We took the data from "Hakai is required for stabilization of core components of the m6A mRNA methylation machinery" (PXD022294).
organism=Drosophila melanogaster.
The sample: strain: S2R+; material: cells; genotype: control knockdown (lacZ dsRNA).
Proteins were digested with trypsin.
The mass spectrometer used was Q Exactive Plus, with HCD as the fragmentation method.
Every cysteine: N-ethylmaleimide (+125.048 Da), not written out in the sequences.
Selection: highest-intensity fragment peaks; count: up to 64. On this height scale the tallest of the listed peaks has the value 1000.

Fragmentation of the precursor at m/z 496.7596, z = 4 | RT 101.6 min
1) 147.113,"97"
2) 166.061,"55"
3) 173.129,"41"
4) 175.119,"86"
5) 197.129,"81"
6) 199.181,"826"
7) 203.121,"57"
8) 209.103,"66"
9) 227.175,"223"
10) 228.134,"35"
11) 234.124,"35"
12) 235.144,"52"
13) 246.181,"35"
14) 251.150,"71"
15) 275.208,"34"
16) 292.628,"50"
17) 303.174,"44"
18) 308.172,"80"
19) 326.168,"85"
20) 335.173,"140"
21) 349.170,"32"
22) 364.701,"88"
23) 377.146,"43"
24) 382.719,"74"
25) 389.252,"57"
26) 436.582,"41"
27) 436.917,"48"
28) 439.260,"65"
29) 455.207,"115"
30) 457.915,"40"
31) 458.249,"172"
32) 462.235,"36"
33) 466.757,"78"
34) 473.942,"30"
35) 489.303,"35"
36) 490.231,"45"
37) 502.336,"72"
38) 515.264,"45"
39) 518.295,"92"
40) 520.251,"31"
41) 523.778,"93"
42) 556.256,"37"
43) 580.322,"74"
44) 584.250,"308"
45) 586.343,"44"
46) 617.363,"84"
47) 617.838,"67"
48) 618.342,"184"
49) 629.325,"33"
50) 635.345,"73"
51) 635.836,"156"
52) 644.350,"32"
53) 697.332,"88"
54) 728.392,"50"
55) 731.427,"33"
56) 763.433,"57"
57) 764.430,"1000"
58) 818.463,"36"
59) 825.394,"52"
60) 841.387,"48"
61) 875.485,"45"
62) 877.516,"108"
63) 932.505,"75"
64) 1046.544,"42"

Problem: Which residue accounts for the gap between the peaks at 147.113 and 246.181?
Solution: The residue matching the gap of 99.068 is valine (V), residue mass 99.068.

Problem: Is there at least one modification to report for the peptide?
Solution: Yes, this peptide has oxidation on M4.

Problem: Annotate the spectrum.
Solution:
y1 +K	147.113
y2 +V	246.181
y4 +DK	489.303
y5 +E	618.342
y6 +I	731.427
y7 +S	818.463
y8 +G	875.485
y9 +G	932.505
y9 2+	466.757
y10 +N	1046.544
y10 2+	523.778
y11 2+ +L	580.322
y12 2+ +Q	644.350
b2 +AH	209.103
b3 +V	308.172
b4 +M[+15.9949]	455.207
b5 +E	584.250
b5 2+	292.628
b6 +I	697.332
b6 2+	349.170
b7 +Q	825.394
y10-NH3 2+	515.264
y12-H2O 2+	635.345
y12-NH3 2+	635.836
b5-CH4SO	520.251
a5	556.256

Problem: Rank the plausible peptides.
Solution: AHVM[+15.9949]EIQLNGGSIEDKVK
Match probability: 0.99
Other contenders: none in contention

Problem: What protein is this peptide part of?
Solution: Large ribosomal subunit protein uL3 (RpL3, O16797), residues 178 to 195; number of other genes with the same peptide: 2.

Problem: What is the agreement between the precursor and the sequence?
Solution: The mass error is -0.1 ppm, as the calculated m/z is 496.7597.

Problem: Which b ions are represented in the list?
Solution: b2, b3, b4, b5, b6 and b7.